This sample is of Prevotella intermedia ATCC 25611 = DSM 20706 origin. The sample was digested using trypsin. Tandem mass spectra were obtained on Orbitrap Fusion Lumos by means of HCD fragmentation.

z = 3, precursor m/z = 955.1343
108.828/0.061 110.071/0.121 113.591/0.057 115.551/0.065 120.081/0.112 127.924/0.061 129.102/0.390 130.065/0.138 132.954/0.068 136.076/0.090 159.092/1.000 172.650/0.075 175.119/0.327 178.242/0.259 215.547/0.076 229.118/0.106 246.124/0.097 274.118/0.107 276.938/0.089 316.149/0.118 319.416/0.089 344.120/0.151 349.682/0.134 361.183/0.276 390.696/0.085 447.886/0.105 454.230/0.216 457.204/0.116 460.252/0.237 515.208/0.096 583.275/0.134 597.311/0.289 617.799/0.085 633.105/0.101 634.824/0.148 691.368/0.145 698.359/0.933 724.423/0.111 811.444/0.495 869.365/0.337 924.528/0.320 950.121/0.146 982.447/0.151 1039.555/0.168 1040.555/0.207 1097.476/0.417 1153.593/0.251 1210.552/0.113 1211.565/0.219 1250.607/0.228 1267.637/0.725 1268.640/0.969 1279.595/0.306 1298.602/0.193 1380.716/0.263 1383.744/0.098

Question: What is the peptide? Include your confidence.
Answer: (pyro)-QVKDENGDIDISWINNDLITHVADR [99%]

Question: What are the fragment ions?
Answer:
mz,ion
110.071,H immonium
159.092,W immonium
175.119,y1
229.118,int(DI)
246.124,int(SW-CO)
274.118,int(SW)
316.149,int(DIS)
344.120,int(NND)
349.682,y6^2
361.183,y3
454.230,b4
457.204,int(INND)
460.252,y4
583.275,b5
597.311,y5
698.359,y6
811.444,y7
869.365,b8
924.528,y8
982.447,b9
1039.555,y9
1040.555,y9 M+1
1097.476,b10
1153.593,y10
1210.552,b11
1250.607,y11-NH3
1267.637,y11
1268.640,y11 M+1
1380.716,y12

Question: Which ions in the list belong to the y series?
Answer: y1, y3, y4, y5, y6, y7, y8, y9, y10, y11 and y12.

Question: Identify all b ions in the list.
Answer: b4, b5, b8, b9, b10 and b11.

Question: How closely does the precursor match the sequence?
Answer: Calc. m/z 955.1334, error +0.9 ppm.